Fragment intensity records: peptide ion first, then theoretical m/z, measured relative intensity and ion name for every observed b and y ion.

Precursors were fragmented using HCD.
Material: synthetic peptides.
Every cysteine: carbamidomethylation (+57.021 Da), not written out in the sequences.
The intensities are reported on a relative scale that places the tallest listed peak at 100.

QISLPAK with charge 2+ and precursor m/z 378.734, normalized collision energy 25
[147.113]=17 = y1
[218.150]=9 = y2
[242.150]=4 = b2
[258.163]=3 = y5(2+)
[315.203]=100 = y3
[428.287]=8 = y4
[515.319]=63 = y5
[610.356]=3 = b6
[628.403]=4 = y6

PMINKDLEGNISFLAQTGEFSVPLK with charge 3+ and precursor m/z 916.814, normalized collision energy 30
[147.113]=10 = y1
[229.101]=19 = b2
[260.197]=5 = y2
[342.185]=5 = b3
[357.250]=100 = y3
[456.318]=8 = y4
[543.350]=7 = y5
[556.774]=4 = b10(2+)
[690.419]=7 = y6
[699.349]=8 = b6
[730.366]=8 = b13(2+)
[786.908]=5 = b14(2+)
[819.461]=5 = y7
[876.483]=34 = y8
[941.476]=13 = b8
[977.530]=44 = y9
[1105.589]=21 = y10
[1112.541]=17 = b10
[1176.626]=37 = y11
[1225.625]=8 = b11
[1289.710]=10 = y12
[1523.810]=8 = y14

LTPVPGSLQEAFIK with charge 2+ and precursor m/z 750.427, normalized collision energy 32
[147.113]=4 = y1
[215.139]=8 = b2
[260.197]=2 = y2
[312.192]=3 = b3
[407.265]=2 = y3
[411.260]=4 = b4
[478.302]=4 = y4
[545.301]=100 = y10(2+)
[594.835]=3 = y11(2+)
[607.345]=4 = y5
[643.361]=1 = y12(2+)
[693.885]=1 = y13(2+)
[735.404]=5 = y6
[848.488]=3 = y7
[935.520]=5 = y8
[992.541]=10 = y9
[1089.594]=90 = y10
[1188.662]=3 = y11
[1285.715]=10 = y12

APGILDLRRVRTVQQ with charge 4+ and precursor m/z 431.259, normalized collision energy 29
[147.076]=4 = y1
[169.097]=3 = b2
[385.907]=100 = y9(3+)
[461.944]=2 = y11(3+)
[496.804]=2 = b9(2+)
[499.639]=4 = y12(3+)
[518.646]=73 = y13(3+)
[550.997]=59 = y14(3+)
[567.314]=2 = b6
[578.357]=4 = y9(2+)
[692.413]=1 = y11(2+)
[777.465]=2 = y13(2+)

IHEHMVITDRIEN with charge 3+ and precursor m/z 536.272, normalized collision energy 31
[133.061]=14 = y1
[251.150]=8 = b2
[259.130]=4 = b4(2+)
[324.650]=21 = b5(2+)
[374.184]=32 = b6(2+)
[375.187]=4 = y3
[380.193]=4 = b3
[430.726]=8 = y7(2+)
[481.250]=3 = b8(2+)
[517.252]=32 = b4
[531.289]=5 = y4
[614.311]=3 = y10(2+)
[616.814]=4 = b10(2+)
[646.315]=13 = y5
[648.292]=26 = b5
[673.356]=2 = b11(2+)
[678.832]=4 = y11(2+)
[737.877]=8 = b12(2+)
[747.361]=100 = b6
[860.445]=46 = y7
[959.516]=9 = y8
[1090.556]=2 = y9
[1227.615]=1 = y10

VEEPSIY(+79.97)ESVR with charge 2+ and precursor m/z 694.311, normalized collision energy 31
[175.119]=16 = y1
[229.118]=55 = b2
[358.161]=15 = b3
[361.219]=9 = y3
[423.691]=5 = y6(2+)
[467.208]=8 = y7(2+)
[490.262]=8 = y4
[515.734]=100 = y8(2+)
[733.292]=40 = y5
[846.376]=19 = y6
[933.408]=38 = y7
[1030.460]=100 = y8
[1159.503]=5 = y9

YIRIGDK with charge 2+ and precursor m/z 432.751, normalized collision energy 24
[147.113]=7 = y1
[277.155]=1 = b2
[351.219]=1 = y6(2+)
[433.256]=100 = b3
[588.346]=8 = y5
[603.361]=1 = b5
[701.430]=3 = y6
[718.388]=15 = b6

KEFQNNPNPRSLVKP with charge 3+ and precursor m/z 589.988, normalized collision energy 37
[116.071]=100 = y1
[244.166]=11 = y2
[258.145]=7 = b2
[405.213]=6 = b3
[533.272]=4 = b4
[613.307]=4 = b10(2+)
[647.315]=4 = b5
[656.823]=7 = b11(2+)
[713.365]=13 = b12(2+)
[761.358]=6 = b6
[762.900]=9 = b13(2+)
[796.504]=6 = y7
[826.947]=6 = b14(2+)
[972.453]=2 = b8
[1007.600]=7 = y9
[1121.643]=6 = y10
[1524.792]=4 = b13

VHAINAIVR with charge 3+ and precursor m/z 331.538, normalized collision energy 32
[175.119]=75 = y1
[237.135]=38 = b2
[274.187]=100 = y2
[308.172]=50 = b3
[387.271]=25 = y3
[421.256]=8 = b4
[458.309]=13 = y4
[535.299]=7 = b5
[606.336]=8 = b6

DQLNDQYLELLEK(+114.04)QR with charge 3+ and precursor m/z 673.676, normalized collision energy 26
[175.119]=5 = y1
[244.093]=54 = b2
[303.178]=9 = y2
[337.683]=1 = y4(2+)
[357.177]=8 = b3
[394.225]=5 = y5(2+)
[450.767]=4 = y6(2+)
[471.220]=4 = b4
[515.288]=3 = y7(2+)
[545.315]=15 = y3
[571.830]=3 = y8(2+)
[586.247]=2 = b5
[653.362]=3 = y9(2+)
[674.358]=100 = y4
[714.305]=3 = b6
[717.391]=4 = y10(2+)
[774.904]=10 = y11(2+)
[787.442]=25 = y5
[831.926]=30 = y12(2+)
[877.369]=7 = b7
[888.468]=39 = y13(2+)
[900.526]=16 = y6
[990.453]=3 = b8
[1029.569]=18 = y7
[1119.495]=5 = b9
[1142.653]=9 = y8
[1232.579]=3 = b10
[1305.716]=5 = y9